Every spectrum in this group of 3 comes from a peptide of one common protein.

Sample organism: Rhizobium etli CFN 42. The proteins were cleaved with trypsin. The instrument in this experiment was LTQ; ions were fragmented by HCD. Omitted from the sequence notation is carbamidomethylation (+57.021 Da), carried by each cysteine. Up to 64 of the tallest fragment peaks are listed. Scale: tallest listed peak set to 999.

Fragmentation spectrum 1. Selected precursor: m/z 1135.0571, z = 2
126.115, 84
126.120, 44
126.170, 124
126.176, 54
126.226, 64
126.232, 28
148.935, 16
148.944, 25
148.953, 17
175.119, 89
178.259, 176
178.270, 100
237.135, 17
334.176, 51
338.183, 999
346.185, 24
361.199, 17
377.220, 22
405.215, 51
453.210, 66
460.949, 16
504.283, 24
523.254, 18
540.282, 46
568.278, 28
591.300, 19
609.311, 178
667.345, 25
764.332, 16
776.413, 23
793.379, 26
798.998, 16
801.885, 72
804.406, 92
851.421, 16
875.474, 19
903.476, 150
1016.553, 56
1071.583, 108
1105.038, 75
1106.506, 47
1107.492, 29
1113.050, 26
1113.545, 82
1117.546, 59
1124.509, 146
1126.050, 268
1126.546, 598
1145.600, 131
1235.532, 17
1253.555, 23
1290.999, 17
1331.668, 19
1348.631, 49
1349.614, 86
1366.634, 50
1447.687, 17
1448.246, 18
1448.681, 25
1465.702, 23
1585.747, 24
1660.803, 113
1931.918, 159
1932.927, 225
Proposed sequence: YGLAYVHVIEGQTGGDRDYR
Estimated probability: 99%
Annotated peaks:
ion	m/z
y2	338.183
precursor-NH3²⁺	1126.546
precursor-H2O²⁺	1126.050
b18 iso1	1932.927
y4	609.311
b18	1931.918
b8	903.476
y10	1124.509
b10	1145.600
b16	1660.803
b7	804.406
y1	175.119
y12-NH3	1349.614
y14²⁺	801.885
y3	453.210
b9	1016.553
b4	405.215
b3	334.176
y12	1366.634
y12-H2O	1348.631
y10-H2O	1106.506
a5	540.282
y10-NH3	1107.492
b5	568.278
y14-NH3²⁺	793.379
b6	667.345
y13-NH3	1448.681
y14-NH3	1585.747
a7	776.413
y13	1465.702
y11	1253.555
a4	377.220
y4-H2O	591.300
a8	875.474
y11-H2O	1235.532
internal-VH	237.135
y13-H2O	1447.687
y15²⁺	851.421
y6-NH3	764.332

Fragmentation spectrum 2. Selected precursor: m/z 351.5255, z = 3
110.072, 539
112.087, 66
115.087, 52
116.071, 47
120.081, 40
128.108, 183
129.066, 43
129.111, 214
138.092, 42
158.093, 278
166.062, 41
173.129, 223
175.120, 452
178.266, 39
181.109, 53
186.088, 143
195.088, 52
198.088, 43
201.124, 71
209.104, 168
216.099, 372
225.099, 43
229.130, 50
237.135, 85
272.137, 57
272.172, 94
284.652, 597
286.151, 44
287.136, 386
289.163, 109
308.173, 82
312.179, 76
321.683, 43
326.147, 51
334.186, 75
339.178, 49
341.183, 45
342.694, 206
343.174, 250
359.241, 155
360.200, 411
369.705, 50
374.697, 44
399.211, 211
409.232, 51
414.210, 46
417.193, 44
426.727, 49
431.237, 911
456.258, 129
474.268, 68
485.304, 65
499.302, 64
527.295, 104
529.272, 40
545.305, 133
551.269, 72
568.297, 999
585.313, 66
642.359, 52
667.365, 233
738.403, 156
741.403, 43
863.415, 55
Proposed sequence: VTNAVHAAGGR
Estimated probability: 99%
Annotated peaks:
ion	m/z
y6	568.297
y5	431.237
y6²⁺	284.652
Imm-H	110.072
y1	175.120
y4	360.200
internal-TNA	287.136
internal-TN	216.099
y1-NH3	158.093
y4-NH3	343.174
y7	667.365
a2	173.129
internal-HA	209.104
y8	738.403
internal-NA	186.088
y3	289.163
internal-VH	237.135
internal-AVH	308.173
y7²⁺	334.186
y6-NH3	551.269
b2	201.124
Imm-R-NH3	112.087
y3-NH3	272.137
internal-HA-CO	181.109
y8²⁺	369.705
y9²⁺	426.727
y5-NH3	414.210
internal-AG	129.066
internal-TN-H2O	198.088

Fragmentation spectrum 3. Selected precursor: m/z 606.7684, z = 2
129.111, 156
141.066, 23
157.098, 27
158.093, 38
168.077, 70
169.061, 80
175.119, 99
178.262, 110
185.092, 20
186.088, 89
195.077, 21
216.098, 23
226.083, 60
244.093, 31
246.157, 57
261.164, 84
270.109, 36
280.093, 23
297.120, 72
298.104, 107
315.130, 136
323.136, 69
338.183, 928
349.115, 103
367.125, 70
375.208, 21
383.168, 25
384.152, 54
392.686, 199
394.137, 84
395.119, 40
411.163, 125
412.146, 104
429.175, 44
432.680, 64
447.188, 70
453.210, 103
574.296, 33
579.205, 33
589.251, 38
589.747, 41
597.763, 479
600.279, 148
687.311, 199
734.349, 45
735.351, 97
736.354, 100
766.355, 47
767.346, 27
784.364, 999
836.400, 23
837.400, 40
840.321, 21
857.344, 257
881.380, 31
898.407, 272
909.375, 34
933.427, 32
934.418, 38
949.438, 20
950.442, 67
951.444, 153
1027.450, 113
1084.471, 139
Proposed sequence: QGENPSFDYR
Estimated probability: 99%
Annotated peaks:
ion	m/z
y6	784.364
y2	338.183
precursor-H2O²⁺	597.763
y7	898.407
b8-H2O	857.344
y5	687.311
y6²⁺	392.686
y4	600.279
y9	1084.471
b3	315.130
b4-H2O	411.163
y8	1027.450
b3-NH3	298.104
b4-NH3	412.146
y3	453.210
y1	175.119
b2	186.088
b2-NH3	169.061
b3-H2O	297.120
b2-H2O	168.077
internal-PSFD	447.188
internal-EN-H2O	226.083
y6-H2O	766.355
b4	429.175
a2	158.093
y7-NH3	881.380
internal-EN	244.093
internal-PS-CO	157.098
internal-EN-CO	216.098
internal-PS	185.092

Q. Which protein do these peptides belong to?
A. Glycerol trinitrate reductase protein (nerA, Q2K5Z0).

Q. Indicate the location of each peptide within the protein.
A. VTNAVHAAGGR (112-122), YGLAYVHVIEGQTGGDRDYR (288-307), QGENPSFDYR (308-317).

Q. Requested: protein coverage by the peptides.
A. The peptides cover 41 of the 403 residues, i.e. 10%.